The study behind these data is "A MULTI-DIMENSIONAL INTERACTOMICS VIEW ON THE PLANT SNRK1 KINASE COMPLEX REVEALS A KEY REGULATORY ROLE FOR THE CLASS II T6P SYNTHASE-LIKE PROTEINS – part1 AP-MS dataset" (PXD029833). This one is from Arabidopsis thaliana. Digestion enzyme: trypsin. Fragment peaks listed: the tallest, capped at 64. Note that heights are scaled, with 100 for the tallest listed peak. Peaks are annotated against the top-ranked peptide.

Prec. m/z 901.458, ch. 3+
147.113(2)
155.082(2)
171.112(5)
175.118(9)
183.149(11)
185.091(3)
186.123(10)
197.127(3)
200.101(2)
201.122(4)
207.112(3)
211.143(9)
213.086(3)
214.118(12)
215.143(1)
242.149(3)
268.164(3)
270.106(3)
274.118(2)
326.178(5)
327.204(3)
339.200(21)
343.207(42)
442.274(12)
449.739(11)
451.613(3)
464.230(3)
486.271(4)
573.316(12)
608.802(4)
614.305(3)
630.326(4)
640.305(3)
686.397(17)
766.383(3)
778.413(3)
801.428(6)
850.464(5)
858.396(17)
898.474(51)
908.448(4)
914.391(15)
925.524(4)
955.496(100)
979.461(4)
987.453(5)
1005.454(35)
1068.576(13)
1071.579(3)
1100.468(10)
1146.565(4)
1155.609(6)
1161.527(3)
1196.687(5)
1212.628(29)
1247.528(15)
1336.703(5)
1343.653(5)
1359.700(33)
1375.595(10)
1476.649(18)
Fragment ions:
int(GP)	155.082
b2+	171.112
y1+	175.118
int(PL-CO)	183.149
int(PD-CO)	185.091
int(VP)	197.127
int(QA)	200.101
int(SL)	201.122
int(PL)	211.143
int(PD)	213.086
b3+	242.149
int(LGP)	268.164
int(GPD)	270.106
y3-NH3+	326.178
int(PLQ)	339.200
y3+	343.207
y4+	442.274
y8++	449.739
int(FPLQ)	486.271
y5+	573.316
y6+	686.397
y7+	801.428
b10+	858.396
y8+	898.474
y9+	955.496
b11-H2O+	987.453
b11+	1005.454
y10+	1068.576
y11+	1155.609
y12+	1212.628
b14+	1343.653
y13+	1359.700
Proposed peptide: VAASGDASQAFPLQFGSLGPDLMVPAR, 99%
Elemental formula: C120H188N32O37S
Monoisotopic mass: 2701.3534 Da
Intensity explained: 75%
Cleavages seen: 16 of 26
Observed mass: 2701.352 Da
Stretches of unproven order: V1-A2, S4-A10, P12-Q14, P25-A26